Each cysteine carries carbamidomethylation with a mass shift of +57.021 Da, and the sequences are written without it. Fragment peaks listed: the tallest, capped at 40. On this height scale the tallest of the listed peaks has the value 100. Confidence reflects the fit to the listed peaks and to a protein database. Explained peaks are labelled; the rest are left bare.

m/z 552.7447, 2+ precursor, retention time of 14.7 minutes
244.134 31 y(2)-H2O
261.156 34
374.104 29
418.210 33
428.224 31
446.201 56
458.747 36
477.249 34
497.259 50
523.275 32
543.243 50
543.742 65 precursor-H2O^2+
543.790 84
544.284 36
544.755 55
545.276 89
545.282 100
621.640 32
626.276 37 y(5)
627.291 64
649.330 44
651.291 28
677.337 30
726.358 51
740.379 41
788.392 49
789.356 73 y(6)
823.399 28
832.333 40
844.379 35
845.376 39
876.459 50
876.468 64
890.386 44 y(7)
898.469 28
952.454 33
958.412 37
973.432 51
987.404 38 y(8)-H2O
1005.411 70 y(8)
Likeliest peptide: VDTYNYSDK - 0.99
Mods: none
Theoretical neutral mass: 1103.4771 Da
Neutral mass: 1103.475 Da
Order not shown by the fragments: N5-K9

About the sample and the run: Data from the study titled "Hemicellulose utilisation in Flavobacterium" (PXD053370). In terms of species, the sample is from Flavobacterium sp. F52. Experimental condition: strain: DSM2064 (UW101); material: whole cells; medium: minimal A medium with xyloglucan. Digestion protease: trypsin. Instrument used: Orbitrap Fusion.